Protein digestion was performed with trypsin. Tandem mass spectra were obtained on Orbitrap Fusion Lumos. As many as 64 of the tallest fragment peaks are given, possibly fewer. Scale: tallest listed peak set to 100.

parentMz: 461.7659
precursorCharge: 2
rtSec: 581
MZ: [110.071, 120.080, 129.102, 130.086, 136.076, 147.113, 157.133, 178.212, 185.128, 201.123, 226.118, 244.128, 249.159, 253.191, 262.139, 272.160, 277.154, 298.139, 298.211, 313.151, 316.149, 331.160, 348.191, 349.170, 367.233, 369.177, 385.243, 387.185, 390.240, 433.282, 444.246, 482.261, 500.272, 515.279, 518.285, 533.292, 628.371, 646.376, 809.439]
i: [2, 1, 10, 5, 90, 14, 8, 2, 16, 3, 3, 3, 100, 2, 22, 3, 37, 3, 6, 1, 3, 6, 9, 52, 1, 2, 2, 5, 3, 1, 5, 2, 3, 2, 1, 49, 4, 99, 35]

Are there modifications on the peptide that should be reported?
No reportable modification.

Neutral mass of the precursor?
921.517 Da. Working: subtract the proton mass 1.00728 from the m/z, then multiply by 2.

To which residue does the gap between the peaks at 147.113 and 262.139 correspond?
They sit 115.026 apart, and that matches aspartate (D) (residue mass 115.027).

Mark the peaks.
[(147.113, "y1"), (262.139, "y2"), (349.170, "y3"), (533.292, "y5"), (646.376, "y6"), (809.439, "y7"), (277.154, "b2"), (390.240, "b3"), (129.102, "y1-18"), (130.086, "y1-17"), (244.128, "y2-18"), (331.160, "y3-18"), (444.246, "y4-18"), (515.279, "y5-18"), (628.371, "y6-18"), (249.159, "a2"), (157.133, "int LA-28"), (185.128, "int LA"), (201.123, "int LS"), (272.160, "int ALS"), (298.139, "int LSD-18"), (298.211, "int LAL"), (316.149, "int LSD"), (348.191, "int YLA"), (385.243, "int LALS"), (387.185, "int ALSD"), (136.076, "immonium Y")]

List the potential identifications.
LYLALSDK
Reliability: 99%
Next best: none in contention

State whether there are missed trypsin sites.
None.

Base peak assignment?
The peak at m/z 249.159 comes from a2, that is, the first 2 residues (LY), charge 1+, minus CO.

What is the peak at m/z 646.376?
The peak at m/z 646.376 is the ion y6, which here means the last 6 residues (LALSDK), charge 1+.